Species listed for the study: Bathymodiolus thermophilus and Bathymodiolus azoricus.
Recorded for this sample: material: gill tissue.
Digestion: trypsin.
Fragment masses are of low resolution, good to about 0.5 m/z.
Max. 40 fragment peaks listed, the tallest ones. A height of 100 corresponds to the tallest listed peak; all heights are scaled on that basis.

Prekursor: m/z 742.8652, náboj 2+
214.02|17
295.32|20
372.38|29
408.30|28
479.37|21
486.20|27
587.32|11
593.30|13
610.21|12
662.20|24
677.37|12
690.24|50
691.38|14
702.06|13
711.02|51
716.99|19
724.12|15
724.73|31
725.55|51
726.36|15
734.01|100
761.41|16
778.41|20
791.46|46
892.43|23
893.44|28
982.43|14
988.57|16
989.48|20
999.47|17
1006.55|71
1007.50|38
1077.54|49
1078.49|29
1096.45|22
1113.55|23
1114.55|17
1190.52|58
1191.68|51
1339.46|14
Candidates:
#1 FM(ox)LANTTGFNPQK [99%]
Modifications: oxidation on M2
Chemical formula: C66H101N17O20S
Precursor mass error: +1.9 ppm
Intensity explained: 72%
Bond coverage: 8 of 12
Measured neutral mass: 1483.716 Da
Residues the ladder does not order: F1-M2, G8-F9, P11-K13
Assignments: 734.01 parent-H2O++, 1006.55 y9, 1190.52 y11, 1191.68 y11 isotope, 690.24 y6, 1077.54 y10, 791.46 y7, 1007.50 y9 isotope, 372.38 y3, 1078.49 y10 isotope, 408.30 b3, 486.20 y4, 1113.55 b10, 892.43 y8, 1096.45 b10-NH3, 479.37 b4, 295.32 b2, 989.48 y9-NH3, 778.41 b7-NH3, 1114.55 b10 isotope, 999.47 b9, 988.57 y9-H2O, 691.38 y6 isotope, 982.43 b9-NH3, 593.30 b5, 677.37 b6-NH3